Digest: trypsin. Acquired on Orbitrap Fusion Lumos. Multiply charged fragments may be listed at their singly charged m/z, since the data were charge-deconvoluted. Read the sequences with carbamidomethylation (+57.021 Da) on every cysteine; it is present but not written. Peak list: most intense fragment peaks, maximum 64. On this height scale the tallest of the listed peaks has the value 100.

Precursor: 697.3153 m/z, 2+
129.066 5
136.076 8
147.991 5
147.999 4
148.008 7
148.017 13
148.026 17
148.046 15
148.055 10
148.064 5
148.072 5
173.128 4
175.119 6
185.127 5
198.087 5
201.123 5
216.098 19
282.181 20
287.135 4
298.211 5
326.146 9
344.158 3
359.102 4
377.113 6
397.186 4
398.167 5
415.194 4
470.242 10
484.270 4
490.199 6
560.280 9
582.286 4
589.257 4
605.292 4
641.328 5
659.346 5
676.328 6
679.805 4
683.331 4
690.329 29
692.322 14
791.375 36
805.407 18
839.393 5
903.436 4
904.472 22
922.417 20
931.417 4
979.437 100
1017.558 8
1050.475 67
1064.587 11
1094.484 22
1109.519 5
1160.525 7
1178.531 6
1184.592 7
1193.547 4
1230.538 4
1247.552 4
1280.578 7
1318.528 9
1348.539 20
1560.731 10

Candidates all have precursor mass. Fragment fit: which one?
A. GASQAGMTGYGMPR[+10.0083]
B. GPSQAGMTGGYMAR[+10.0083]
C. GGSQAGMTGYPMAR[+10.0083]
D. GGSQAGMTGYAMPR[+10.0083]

GASQAGMTGYGMPR[+10.0083], listed as A. The counts of b and y ions that match are 13 for A, 1 for B, 1 for C and 2 for D.

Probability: 0.99
Assigned peaks: 979.44 = y(9), 1050.48 = y(10), 791.38 = y(7), 690.33 = y(6), 922.42 = y(8), 282.18 = y(2), 216.10 = b(3), 470.24 = y(4), 326.15 = b(4)-H2O, 136.08 = imm. Y, 1160.53 = y(11)-H2O, 1178.53 = y(11), 129.07 = b(2), 398.17 = b(5)-NH3, 198.09 = b(3)-H2O, 185.13 = y(1), 1247.55 = y(12)-H2O, 397.19 = b(5)-H2O, 287.14 = internal ASQ, 415.19 = b(5), 344.16 = b(4)